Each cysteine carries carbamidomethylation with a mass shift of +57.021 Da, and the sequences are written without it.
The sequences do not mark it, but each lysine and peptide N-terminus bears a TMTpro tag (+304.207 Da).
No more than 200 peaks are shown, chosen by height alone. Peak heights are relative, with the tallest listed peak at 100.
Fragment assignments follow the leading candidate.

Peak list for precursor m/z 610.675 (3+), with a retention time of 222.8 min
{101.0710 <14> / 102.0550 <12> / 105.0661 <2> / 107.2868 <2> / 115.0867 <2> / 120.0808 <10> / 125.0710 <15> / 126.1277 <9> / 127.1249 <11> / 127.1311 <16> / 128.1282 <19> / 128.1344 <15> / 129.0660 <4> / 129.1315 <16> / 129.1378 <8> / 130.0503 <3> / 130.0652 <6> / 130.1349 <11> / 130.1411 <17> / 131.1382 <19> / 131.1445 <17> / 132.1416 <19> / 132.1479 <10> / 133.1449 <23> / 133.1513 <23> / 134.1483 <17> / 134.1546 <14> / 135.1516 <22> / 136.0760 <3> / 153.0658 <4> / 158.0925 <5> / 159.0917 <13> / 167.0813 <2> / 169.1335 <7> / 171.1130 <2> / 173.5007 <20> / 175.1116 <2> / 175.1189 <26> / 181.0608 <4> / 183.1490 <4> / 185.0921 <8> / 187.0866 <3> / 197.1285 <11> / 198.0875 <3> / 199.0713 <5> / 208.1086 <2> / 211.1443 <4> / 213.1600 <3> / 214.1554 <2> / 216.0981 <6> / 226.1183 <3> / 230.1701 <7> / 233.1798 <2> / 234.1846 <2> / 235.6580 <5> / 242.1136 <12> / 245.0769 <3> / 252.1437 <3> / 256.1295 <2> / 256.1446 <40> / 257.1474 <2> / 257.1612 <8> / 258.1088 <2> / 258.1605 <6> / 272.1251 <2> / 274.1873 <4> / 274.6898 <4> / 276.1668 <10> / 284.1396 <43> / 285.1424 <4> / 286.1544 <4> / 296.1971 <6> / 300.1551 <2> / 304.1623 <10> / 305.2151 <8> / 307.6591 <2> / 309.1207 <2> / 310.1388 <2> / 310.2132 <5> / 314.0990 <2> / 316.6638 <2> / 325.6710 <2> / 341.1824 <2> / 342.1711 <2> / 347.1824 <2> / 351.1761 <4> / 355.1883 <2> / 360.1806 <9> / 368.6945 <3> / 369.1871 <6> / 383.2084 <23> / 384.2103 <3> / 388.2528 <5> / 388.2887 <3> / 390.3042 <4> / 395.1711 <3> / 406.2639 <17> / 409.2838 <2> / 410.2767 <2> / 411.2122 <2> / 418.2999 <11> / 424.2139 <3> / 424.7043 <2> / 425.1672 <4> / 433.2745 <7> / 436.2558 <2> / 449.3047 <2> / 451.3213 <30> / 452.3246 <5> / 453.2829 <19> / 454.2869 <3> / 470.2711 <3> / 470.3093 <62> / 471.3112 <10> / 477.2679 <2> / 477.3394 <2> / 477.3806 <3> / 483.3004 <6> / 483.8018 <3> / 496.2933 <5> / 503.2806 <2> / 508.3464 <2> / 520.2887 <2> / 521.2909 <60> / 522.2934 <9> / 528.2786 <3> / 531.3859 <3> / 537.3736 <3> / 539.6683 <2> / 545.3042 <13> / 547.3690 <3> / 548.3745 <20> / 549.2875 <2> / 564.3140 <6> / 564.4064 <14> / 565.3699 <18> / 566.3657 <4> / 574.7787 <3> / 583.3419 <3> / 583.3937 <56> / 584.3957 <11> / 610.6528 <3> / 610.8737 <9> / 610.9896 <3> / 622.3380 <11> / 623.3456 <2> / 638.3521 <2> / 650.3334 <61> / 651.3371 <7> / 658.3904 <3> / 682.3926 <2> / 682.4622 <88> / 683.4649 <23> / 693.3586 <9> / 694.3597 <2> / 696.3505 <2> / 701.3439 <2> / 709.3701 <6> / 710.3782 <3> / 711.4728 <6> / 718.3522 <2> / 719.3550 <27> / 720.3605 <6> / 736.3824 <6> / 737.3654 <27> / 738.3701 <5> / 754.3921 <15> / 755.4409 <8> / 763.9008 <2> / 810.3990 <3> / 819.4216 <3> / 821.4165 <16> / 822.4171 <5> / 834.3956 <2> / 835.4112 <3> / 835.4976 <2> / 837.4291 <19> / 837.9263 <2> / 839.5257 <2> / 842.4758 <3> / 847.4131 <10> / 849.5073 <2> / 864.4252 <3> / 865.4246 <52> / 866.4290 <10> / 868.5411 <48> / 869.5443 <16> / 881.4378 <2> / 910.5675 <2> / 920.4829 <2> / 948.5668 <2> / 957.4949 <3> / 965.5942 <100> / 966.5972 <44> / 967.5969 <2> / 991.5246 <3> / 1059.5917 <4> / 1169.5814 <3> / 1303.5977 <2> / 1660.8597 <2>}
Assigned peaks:
Q immonium 101.0710
E immonium 102.0550
reporter 126.1277
reporter 127.1249
reporter 127.1311
reporter 128.1282
reporter 128.1344
reporter 129.1315
reporter 129.1378
reporter 130.1349
reporter 130.1411
reporter 131.1382
reporter 131.1445
reporter 132.1416
reporter 132.1479
reporter 133.1449
reporter 133.1513
reporter 134.1483
reporter 134.1546
reporter 135.1516
y1-17 158.0925
W immonium 159.0917
int. PV-28 169.1335
y1 175.1189
int. LP-28 183.1490
int. PV 197.1285
int. SQ-18 198.0875
int. LP 211.1443
int. VL 213.1600
int. SQ 216.0981
int. QP 226.1183
y4(2+) 235.6580
int. DE 245.0769
int. PW-28 256.1446
int. PW-28 13C 257.1474
y2-17 257.1612
int. WV-28 258.1605
y2 274.1873
int. PW 284.1396
int. PW 13C 285.1424
int. WV 286.1544
int. PVV 296.1971
whole tag 305.2151
int. VLP 310.2132
int. PWV 383.2084
int. PWV 13C 384.2103
b1 406.2639
int. VLPV 409.2838
y4-17 453.2829
y4-17 13C 454.2869
y4 470.3093
y4 13C 471.3112
y8(2+) 483.3004
y8(2+) 13C 483.8018
int. PWVL 496.2933
b2-18 503.2806
b2 521.2909
b2 13C 522.2934
y5-17 566.3657
y5 583.3937
y5 13C 584.3957
a3 622.3380
a3 13C 623.3456
b3 650.3334
b3 13C 651.3371
y6 682.4622
y6 13C 683.4649
a4 709.3701
a4 13C 710.3782
b4-18 719.3550
b4-18 13C 720.3605
b4 737.3654
b4 13C 738.3701
a5 837.4291
b5-18 847.4131
b5 865.4246
b5 13C 866.4290
y7 868.5411
y7 13C 869.5443
y8-17 948.5668
y8 965.5942
y8 13C 966.5972
y8 13C2 967.5969
Candidate peptides:
  TDESQPWVLPVVR (0.99)
Modified residues: only the fixed ones
Chemical formula: C77[13C]7H133N19[15N]2O24
Theoretical neutral mass: 1829.0008 Da
Bond coverage: 11 of 12
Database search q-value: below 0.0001
Source protein: Aspartate aminotransferase, cytoplasmic (Got1, P05201)
Protein positions: 43-55
Organism: Mus musculus
Neutral mass: 1829.003 Da
Order taken from the database: P10-V11

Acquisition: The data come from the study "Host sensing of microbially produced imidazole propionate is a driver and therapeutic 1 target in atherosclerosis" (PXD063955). Sample origin: Mus musculus. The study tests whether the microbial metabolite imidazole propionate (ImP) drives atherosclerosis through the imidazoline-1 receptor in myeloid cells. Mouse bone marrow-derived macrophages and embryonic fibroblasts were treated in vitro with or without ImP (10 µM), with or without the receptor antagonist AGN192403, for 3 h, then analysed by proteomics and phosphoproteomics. Protease: trypsin. Recorded with HCD fragmentation (instrument: Orbitrap Fusion).